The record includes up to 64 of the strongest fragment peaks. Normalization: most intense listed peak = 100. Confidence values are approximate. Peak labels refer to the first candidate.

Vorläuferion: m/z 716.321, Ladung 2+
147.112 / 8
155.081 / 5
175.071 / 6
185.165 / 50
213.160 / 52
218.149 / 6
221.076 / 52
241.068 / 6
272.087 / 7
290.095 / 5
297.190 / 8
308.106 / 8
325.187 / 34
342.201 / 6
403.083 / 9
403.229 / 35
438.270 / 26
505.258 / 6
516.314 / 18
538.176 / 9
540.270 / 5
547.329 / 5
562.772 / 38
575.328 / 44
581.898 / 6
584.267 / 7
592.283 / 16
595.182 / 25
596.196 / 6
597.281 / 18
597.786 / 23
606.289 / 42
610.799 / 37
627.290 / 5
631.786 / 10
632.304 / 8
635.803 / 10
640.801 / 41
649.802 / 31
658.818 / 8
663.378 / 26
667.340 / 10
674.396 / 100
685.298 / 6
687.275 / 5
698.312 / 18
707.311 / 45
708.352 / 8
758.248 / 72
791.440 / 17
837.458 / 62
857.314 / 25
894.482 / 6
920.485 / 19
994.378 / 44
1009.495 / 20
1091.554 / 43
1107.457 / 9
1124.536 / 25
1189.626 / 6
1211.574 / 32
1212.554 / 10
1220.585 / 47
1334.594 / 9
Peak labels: 221.076 y2; 308.106 y3; 595.182 y6; 758.248 y7; 857.314 y8; 994.378 y9; 1107.457 y10; 1334.594 y13; 155.081 b2; 325.187 b4; 438.270 b5; 575.328 b6; 674.396 b7; 837.458 b8; 894.482 b9; 505.258 b10(2+); 1124.536 b11; 562.772 b11(2+); 1211.574 b12; 606.289 b12(2+); 649.802 b13(2+); 290.095 y3-18; 597.281 b12-18(2+); 640.801 b13-18(2+); 297.190 a4; 707.311 parent-18(2+); 175.071 internal-SS; 597.786 b12-18(2+) M+1
Call: PGGIIHVYGDDSSD (almost certain, 99%)
Share of listed intensity explained: 60% | Bonds covered: 12 of 13 | Protein's organism: Homo sapiens | Stretches of unproven order: G3-I4

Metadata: Species sampled: Homo sapiens. Fragmentation was done with HCD.